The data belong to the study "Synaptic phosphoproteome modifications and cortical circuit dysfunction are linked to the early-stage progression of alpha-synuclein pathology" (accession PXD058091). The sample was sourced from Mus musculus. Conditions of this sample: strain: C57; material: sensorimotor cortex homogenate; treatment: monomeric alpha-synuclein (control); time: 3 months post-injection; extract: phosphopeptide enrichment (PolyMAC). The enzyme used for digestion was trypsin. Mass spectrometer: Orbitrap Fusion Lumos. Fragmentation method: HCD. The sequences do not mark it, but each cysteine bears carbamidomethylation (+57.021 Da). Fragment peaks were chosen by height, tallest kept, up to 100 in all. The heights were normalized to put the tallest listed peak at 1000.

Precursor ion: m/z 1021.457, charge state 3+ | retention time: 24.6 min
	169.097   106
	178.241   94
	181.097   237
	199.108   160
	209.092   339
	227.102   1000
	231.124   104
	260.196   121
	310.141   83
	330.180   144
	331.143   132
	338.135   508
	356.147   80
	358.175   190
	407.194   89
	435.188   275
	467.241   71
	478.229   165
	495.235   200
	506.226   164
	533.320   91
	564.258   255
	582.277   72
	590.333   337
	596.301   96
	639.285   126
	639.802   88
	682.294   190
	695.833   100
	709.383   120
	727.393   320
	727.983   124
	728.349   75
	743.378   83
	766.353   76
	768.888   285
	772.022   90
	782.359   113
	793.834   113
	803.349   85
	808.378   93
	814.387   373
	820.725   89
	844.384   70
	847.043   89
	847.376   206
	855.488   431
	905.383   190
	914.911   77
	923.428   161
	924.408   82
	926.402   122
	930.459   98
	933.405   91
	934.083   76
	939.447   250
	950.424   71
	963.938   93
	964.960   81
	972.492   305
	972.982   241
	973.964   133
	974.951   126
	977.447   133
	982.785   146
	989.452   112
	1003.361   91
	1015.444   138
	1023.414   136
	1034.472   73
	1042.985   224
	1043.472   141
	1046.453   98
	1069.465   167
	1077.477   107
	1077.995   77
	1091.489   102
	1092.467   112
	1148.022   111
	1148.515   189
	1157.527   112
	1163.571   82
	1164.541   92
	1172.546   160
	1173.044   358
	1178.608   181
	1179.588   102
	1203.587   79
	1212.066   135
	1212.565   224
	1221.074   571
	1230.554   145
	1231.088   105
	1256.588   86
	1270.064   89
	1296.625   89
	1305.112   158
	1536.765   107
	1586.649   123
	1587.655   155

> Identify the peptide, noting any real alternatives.
EPEPAPPYHS[Phospho]PEDSRDHADKHGCIIK
Chance of being right: 99%

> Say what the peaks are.
199.108 a2; 209.092 b2-H2O; 227.102 b2; 260.196 y2; 331.143 internal GCI; 338.135 b3-H2O; 356.147 b3; 358.175 internal PPY; 435.188 b4-H2O; 495.235 internal PPYH; 506.226 b5-H2O; 590.333 y5; 727.393 y6; 768.888 y13++; 855.488 y7; 930.459 y16-H2O++; 939.447 y16++; 973.964 y17-H3PO4++; 1015.444 prec-H2O+++; 1091.489 y18++; 1172.546 y20-H3PO4++; 1173.044 y20-H3PO4++ isotope; 1178.608 y10; 1221.074 y21-H3PO4++; 1256.588 y22-H3PO4++; 1270.064 y21++; 1305.112 y23-H3PO4++; 1536.765 y13

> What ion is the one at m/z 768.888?
The peak at m/z 768.888 is assigned to y13++, which represents the last 13 residues (SRDHADKHGCIIK), charge 2+.

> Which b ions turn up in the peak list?
b2 and b3.

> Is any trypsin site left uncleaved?
2 missed, following R15 and K20.